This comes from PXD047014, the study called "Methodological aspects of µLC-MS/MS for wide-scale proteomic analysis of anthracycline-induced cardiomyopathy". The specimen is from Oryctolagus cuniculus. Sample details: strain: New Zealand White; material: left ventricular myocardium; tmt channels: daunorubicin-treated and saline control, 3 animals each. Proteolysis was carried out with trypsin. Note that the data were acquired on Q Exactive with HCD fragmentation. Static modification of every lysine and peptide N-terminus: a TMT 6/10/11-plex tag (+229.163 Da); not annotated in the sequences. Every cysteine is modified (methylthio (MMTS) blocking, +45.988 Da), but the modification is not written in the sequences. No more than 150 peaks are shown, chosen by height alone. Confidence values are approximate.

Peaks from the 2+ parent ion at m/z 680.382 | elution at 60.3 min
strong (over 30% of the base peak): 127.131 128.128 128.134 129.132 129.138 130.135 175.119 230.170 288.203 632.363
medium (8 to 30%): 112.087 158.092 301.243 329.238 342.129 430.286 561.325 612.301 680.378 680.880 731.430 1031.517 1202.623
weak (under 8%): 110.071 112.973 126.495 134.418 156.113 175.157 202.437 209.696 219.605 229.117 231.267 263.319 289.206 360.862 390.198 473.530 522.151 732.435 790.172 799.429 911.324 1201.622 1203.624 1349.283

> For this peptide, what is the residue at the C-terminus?
Arginine [R].

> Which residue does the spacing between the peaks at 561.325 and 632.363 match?
Measured gap 71.038 versus residue mass 71.037: a match to alanine (A).

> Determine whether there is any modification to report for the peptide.
No, none.

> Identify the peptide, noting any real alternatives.
VTMAVPEDLR - 99%

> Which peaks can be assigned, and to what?
288.203 -> y2, 127.131 -> tag reporter, 128.128 -> tag reporter, 129.138 -> tag reporter, 230.170 -> cleaved tag, 129.132 -> tag reporter, 175.119 -> y1, 130.135 -> tag reporter, 128.134 -> tag reporter, 632.363 -> b4, 680.378 -> p++, 731.430 -> b5, 342.129 -> internal-PED, 561.325 -> b3, 301.243 -> a1, 329.238 -> b1, 430.286 -> b2, 680.880 -> p++ isotope, 158.092 -> y1-NH3, 612.301 -> y5-NH3, 1031.517 -> y9, 112.087 -> imm(R-NH3), 732.435 -> b5 isotope, 799.429 -> y7, 229.117 -> internal-DL, 289.206 -> y2 isotope

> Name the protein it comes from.
FMR1 autosomal homolog 2 (FXR2, A0A5F9D609), residues 115 to 124.

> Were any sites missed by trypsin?
No missed sites.

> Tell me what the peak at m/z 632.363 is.
You are looking at b4 at m/z 632.363, which corresponds to the first 4 residues (VTMA), charge 1+.

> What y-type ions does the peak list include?
y1, y2, y7 and y9.